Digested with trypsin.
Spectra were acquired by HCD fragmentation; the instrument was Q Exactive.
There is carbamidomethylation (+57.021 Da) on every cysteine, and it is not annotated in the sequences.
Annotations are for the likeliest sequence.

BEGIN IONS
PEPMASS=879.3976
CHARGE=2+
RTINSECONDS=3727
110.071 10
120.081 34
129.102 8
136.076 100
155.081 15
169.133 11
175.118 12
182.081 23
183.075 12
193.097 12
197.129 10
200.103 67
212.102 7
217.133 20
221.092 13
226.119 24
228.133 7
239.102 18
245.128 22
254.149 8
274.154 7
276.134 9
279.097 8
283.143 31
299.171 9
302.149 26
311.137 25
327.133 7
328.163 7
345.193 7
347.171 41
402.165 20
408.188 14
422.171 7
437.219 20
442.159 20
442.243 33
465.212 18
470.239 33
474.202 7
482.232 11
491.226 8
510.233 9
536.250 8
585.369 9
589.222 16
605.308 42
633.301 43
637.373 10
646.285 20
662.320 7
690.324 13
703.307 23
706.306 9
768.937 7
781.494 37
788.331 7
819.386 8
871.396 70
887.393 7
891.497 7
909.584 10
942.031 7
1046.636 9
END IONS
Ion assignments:
ion	m/z
y1 +Y	182.081
y2 +G	239.102
y3 +Y	402.165
y5 +PF	646.285
y6 +G	703.307
y8 +PA	871.396
b2 +AQ	200.103
b3 +F	347.171
b4 +Y	510.233
b6 +YD	788.331
b7 +V	887.393
y2-H2O	221.092
b2-NH3	183.075
int. PAG	226.119
int. GPF	302.149
int. PFY	408.188
int. YYD	442.159
int. GPFY	465.212
int. PAGPF	470.239
int. FYY	474.202
int. PAGPFY	633.301
immonium F	120.081
immonium Y	136.076
Leading candidate: AQFYYDVPAGPFYGY (secure, 99%)
PTMs: none; Elemental formula: C88H108N16O23; Precursor error: +1.9 ppm; Backbone bonds with an ion: 10 of 14; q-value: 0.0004; Residues whose order the peaks leave open: A1-Q2, Y5-D6, P8-A9, P11-F12